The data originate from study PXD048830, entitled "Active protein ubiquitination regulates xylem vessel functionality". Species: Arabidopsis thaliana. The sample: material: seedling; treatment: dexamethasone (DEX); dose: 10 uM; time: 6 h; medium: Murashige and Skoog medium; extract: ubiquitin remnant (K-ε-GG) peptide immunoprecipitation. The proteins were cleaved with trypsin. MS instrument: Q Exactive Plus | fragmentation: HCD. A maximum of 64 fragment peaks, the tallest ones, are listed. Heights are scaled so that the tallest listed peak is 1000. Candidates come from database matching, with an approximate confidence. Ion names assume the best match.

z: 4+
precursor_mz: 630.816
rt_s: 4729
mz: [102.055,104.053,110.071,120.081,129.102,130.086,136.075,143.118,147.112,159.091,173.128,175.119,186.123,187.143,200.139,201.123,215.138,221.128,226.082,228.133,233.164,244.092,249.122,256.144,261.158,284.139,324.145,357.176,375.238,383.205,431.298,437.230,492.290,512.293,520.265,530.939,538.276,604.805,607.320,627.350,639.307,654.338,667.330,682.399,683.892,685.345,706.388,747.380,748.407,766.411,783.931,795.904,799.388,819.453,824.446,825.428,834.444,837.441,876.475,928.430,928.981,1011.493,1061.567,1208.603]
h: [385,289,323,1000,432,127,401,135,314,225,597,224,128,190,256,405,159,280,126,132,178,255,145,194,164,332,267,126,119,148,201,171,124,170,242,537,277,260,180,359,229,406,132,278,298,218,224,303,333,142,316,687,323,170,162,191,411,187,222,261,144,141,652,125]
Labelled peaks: 175.12 = y1 +R, 375.24 = y3 +SL, 512.29 = y4 +H, 682.40 = y6 +GL, 627.35 = y10++, 683.89 = y11++ +I, 748.41 = y12++ +E, 783.93 = y13++ +A, 819.45 = y14++ +A, 876.48 = y15++ +N, 102.06 = imm E, 104.05 = imm M, 110.07 = imm H
Putative peptide: [Gln->pyro-Glu]-QDLPNAM[Oxidation]NAAEITDK[GG]LGLHSLR
Match probability: 0.90
Monoisotopic mass: 2519.2438 Da; Explained intensity: 20%; Bonds covered: 10 of 21; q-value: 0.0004; Measured neutral mass: 2519.235 Da
Probably co-isolated: HWITFNEPWVFSHAGYDVGKK, charge 4, m/z 630.31; its peaks: 147.11 = y1, 324.15 = b2, 431.30 = y4, 437.23 = b3, 538.28 = b4, 685.35 = b5, 766.41 = y7, 799.39 = b6, 837.44 = y8, 928.43 = b7, 1208.60 = y11